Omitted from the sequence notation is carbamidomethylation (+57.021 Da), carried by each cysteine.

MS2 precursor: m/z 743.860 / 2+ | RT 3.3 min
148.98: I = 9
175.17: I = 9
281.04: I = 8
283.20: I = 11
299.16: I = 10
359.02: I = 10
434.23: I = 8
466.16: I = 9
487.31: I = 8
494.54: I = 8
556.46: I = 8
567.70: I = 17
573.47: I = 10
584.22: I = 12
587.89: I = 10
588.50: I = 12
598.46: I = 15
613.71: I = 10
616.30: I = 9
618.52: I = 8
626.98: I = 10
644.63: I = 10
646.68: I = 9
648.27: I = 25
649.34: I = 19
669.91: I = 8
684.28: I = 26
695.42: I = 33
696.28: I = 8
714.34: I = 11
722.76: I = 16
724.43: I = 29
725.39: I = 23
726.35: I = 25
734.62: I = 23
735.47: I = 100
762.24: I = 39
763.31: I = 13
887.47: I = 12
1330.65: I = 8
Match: RGGNQASVENGNAGR (70%)
Fragment assignments: 175.17 = y1; 359.02 = y7(2+); 584.22 = b6; 734.62 = precursor-H2O(2+); 1330.65 = y14

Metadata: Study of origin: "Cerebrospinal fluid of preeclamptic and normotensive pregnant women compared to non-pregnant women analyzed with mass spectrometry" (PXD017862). Organism of origin: Homo sapiens. Sample conditions: material: cerebrospinal fluid. The protein sample was treated with trypsin for digestion. The spectra come from Orbitrap Fusion Lumos, and fragmentation was by HCD. MS2 resolution: low (0.5 m/z tolerance).